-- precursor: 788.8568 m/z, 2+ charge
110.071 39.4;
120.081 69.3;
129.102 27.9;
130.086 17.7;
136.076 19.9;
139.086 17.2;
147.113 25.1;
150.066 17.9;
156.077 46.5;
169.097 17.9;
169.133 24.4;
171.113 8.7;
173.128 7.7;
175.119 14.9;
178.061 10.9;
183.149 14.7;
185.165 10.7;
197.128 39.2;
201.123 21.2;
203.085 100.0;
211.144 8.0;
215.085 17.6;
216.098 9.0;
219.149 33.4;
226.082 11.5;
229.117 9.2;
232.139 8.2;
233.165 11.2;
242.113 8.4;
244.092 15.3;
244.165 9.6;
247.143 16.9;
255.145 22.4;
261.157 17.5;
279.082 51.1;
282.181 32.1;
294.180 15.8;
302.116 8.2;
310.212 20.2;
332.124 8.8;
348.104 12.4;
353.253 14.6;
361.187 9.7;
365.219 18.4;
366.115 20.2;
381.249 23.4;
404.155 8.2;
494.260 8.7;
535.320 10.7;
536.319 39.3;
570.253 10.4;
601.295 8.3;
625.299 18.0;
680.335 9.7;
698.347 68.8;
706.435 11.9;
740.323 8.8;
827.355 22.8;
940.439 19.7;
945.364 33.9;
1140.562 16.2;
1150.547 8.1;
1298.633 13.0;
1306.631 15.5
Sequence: MM[Oxidation]SASLLSDMEAFK
Reliability: 0.55
Also possible: M[Oxidation]MSASLLSDMEAFK 0.45
The site of the modification is ambiguous.
Observed mass: 1575.699 Da
Peak labels under the best match: 120.081 immonium F, 279.082 b2, 129.102 y1-H2O, 147.113 y1, 827.355 y7, 366.115 b3, 940.439 y8, 365.219 y3, 625.299 y5, 130.086 y1-NH3, 215.085 b2-CH4SO, 1140.562 y10, 294.180 y2, 1298.633 y12, 348.104 b3-H2O, 740.323 y6, 332.124 int(MEA), 494.260 y4, 302.116 b3-CH4SO

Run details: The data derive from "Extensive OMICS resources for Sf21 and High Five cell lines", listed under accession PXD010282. Organisms in this study: Spodoptera frugiperda and Trichoplusia ni. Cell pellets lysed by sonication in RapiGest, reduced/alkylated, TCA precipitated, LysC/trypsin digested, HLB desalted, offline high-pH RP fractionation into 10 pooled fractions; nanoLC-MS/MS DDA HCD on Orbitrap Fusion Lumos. Conditions of this sample: strain: Sf21; material: cells; extract: tryptic peptides, high pH reversed-phase prefractionated; method: MaxQuant Andromeda peak list, HCD FTMS. Digest: trypsin. Fragment m/z values are singly charged equivalents where a charge could be assigned, and as recorded otherwise.